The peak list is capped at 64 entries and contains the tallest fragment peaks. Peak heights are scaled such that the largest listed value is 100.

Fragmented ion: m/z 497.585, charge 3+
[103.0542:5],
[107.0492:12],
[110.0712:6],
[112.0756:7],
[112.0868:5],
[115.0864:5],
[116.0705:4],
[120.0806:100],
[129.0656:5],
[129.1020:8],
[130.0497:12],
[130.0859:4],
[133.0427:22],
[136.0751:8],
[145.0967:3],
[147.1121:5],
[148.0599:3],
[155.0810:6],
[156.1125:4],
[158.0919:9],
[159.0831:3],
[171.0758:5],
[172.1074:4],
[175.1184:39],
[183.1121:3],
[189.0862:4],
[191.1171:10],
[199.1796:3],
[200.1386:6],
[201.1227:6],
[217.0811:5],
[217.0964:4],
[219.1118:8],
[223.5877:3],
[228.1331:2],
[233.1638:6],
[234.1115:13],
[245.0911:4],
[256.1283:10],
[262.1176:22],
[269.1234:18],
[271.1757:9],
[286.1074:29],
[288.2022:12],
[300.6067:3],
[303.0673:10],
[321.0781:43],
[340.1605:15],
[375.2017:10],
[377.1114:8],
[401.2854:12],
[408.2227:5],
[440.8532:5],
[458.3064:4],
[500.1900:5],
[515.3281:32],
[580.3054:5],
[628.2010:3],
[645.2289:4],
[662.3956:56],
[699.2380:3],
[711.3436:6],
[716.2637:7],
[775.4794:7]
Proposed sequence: TDC[Carbamidomethyl]PGNALFNLLR
Reliability: secure
Next best: -
Modified residues: carbamidomethylation on C3
Molecular formula: C64H103N19O20S
Intensity explained: 59%
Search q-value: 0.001
Measured neutral mass: 1489.733 Da
Order not shown by the fragments: T1-D2, P4-N6
Labelled peaks: {"120.0806": "imm. F", "662.3956": "y5", "175.1184": "y1", "515.3281": "y4", "262.1176": "internal FN", "133.0427": "imm. C(cam)", "269.1234": "internal PGN", "340.1605": "internal PGNA", "288.2022": "y2", "401.2854": "y3", "375.2017": "internal LFN", "158.0919": "y1-NH3", "271.1757": "y2-NH3", "377.1114": "b3", "775.4794": "y6", "716.2637": "b7", "155.0810": "internal PG", "200.1386": "internal NL-CO", "217.0811": "b2", "112.0868": "imm. R-NH3", "189.0862": "a2", "645.2289": "b6", "628.2010": "b6-NH3", "699.2380": "b7-NH3", "228.1331": "internal NL"}

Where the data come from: Sample organism: Rattus norvegicus. Sample conditions: method: nanoLC-MS/MS, data-dependent acquisition, label-free. The protease here was trypsin.